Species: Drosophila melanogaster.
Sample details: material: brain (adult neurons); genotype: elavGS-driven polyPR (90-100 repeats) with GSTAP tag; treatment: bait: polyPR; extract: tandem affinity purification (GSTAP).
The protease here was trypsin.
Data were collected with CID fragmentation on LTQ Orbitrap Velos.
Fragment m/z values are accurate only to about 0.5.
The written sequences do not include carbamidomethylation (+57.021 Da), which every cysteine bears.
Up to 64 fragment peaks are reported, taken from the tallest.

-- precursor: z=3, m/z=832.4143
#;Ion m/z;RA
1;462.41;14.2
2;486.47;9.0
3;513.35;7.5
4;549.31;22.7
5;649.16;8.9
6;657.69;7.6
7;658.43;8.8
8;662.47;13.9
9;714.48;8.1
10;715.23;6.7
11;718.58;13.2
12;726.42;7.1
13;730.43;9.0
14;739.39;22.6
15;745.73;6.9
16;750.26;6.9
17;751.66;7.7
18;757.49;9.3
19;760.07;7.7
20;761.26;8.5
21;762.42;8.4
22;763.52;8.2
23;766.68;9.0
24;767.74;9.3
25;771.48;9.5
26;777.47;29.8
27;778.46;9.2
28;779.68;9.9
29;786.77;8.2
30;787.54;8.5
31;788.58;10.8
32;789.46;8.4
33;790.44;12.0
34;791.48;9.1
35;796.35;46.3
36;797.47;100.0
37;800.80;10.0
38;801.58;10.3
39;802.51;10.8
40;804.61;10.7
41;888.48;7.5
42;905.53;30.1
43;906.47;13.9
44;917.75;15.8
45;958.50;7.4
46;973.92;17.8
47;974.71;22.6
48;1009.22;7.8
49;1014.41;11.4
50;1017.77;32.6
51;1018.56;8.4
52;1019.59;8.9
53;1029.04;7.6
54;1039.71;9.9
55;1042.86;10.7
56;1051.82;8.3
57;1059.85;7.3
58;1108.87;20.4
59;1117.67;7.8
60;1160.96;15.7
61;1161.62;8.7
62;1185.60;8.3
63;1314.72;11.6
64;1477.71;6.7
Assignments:
462.41: y4
549.31: y5
662.47: y6
777.47: y7
905.53: y8
1039.71: y19^2
958.50: b11
1185.60: b13
1314.72: b14
1477.71: b15
739.39: b15^2
796.35: b16^2
917.75: b18^2
973.92: b19^2
1017.77: b20^2
1117.67: b22^2
888.48: y8-NH3
726.42: b9-H2O
730.43: b15-H2O^2
778.46: y7 13C
906.47: y8 13C
Candidate: ATSTGPGTADVNIEYIQDLSSLSR
Certainty: 90%
Not ruled out: none
Precursor error: +0.9 ppm
Bond coverage: 11 of 23
Protein's organism: Drosophila melanogaster
Neutral mass: 2494.221 Da